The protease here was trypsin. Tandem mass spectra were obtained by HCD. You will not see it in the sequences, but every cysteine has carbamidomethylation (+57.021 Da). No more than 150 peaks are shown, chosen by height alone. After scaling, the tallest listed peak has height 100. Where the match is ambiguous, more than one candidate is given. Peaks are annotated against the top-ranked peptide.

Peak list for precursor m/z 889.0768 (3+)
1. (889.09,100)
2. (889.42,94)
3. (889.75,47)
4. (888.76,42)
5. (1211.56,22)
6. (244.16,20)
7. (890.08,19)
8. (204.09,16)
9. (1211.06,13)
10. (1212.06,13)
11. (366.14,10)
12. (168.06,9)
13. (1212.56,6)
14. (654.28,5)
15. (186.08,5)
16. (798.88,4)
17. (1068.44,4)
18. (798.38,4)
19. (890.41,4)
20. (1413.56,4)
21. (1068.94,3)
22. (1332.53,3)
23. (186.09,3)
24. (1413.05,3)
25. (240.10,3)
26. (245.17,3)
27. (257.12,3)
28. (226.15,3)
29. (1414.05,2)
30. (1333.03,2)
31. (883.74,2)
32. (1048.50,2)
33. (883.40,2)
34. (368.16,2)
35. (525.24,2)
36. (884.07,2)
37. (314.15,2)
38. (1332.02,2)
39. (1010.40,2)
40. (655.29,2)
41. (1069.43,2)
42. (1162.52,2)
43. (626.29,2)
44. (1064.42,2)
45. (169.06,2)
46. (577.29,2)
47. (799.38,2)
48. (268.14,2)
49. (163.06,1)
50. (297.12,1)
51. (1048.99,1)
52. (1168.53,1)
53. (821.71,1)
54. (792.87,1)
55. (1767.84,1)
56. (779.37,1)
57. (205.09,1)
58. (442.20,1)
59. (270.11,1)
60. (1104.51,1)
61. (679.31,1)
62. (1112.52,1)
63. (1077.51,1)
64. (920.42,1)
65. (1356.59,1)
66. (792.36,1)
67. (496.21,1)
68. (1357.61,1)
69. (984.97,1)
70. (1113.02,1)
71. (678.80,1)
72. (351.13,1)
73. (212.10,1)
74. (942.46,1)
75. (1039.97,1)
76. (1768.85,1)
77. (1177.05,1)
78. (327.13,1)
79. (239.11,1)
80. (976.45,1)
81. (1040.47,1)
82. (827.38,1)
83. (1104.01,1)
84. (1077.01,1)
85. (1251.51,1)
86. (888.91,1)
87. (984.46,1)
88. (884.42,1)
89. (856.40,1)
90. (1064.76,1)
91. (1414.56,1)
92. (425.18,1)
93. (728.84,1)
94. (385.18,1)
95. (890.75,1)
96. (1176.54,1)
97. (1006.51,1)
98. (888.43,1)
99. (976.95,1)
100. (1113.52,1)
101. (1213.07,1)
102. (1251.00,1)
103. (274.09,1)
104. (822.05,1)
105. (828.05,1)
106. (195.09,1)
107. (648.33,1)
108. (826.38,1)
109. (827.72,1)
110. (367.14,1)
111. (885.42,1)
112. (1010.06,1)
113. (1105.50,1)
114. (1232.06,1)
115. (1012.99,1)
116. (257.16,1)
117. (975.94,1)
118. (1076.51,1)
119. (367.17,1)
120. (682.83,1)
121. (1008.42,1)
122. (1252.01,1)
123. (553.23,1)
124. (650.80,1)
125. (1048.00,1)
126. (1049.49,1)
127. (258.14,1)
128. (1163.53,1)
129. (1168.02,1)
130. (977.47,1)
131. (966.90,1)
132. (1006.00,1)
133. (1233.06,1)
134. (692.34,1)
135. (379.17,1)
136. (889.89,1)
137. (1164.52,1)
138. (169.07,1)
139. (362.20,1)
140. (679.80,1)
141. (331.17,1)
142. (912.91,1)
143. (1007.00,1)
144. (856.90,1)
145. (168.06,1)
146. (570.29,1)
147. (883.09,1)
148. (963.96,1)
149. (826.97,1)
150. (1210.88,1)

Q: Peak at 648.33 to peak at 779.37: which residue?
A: The distance between the peaks is 131.04, which fits the residue mass of methionine (M), 131.04.

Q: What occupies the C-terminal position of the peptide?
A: Lysine, written K.

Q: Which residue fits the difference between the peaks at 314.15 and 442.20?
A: Measured gap 128.05 versus residue mass 128.06: a match to glutamine (Q).

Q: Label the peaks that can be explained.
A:
362.20: y3 +SQK
577.29: y6 +GGT
648.33: y7 +A
779.37: y8 +M
1105.50: y10 +YY
1162.52: y11 +G
1356.59: y13 +GH
678.80: y13 2+
792.36: y16 2+ +GAV
856.40: y17 2+ +Q
920.42: y18 2+ +Q
984.46: y19 2+ +Q
1048.50: y20 2+ +Q
1112.52: y21 2+ +Q
1176.54: y22 2+ +Q
827.38: y23 3+ +Q
186.09: b2 +GQ
314.15: b3 +Q
442.20: b4 +Q
826.38: b7 +QQQ
257.16: y2-H2O
258.14: y2-NH3
975.94: y19-NH3 2+
1039.97: y20-NH3 2+
1104.01: y21-NH3 2+
1168.02: y22-NH3 2+
1232.06: y23-NH3 2+
169.06: b2-NH3
297.12: b3-NH3
425.18: b4-NH3
553.23: b5-NH3
883.40: parent-NH3 3+
679.31: y13 2+ iso1
679.80: y13 2+ iso2
792.87: y16 2+ iso1
827.72: y23 3+ iso1
828.05: y23 3+ iso2
856.90: y17 2+ iso1
883.74: parent-NH3 3+ iso1
884.07: parent-NH3 3+ iso2
976.45: y19-NH3 2+ iso1
976.95: y19-NH3 2+ iso2
984.97: y19 2+ iso1
1040.47: y20-NH3 2+ iso1
1048.99: y20 2+ iso1
1049.49: y20 2+ iso2
1104.51: y21-NH3 2+ iso1
1113.02: y21 2+ iso1
1113.52: y21 2+ iso2
1163.53: y11 iso1
1177.05: y22 2+ iso1
1357.61: y13 iso1

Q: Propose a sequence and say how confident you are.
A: GQQQQQQQQGAVGHGYYMAGGTSQK
Match confidence: 99%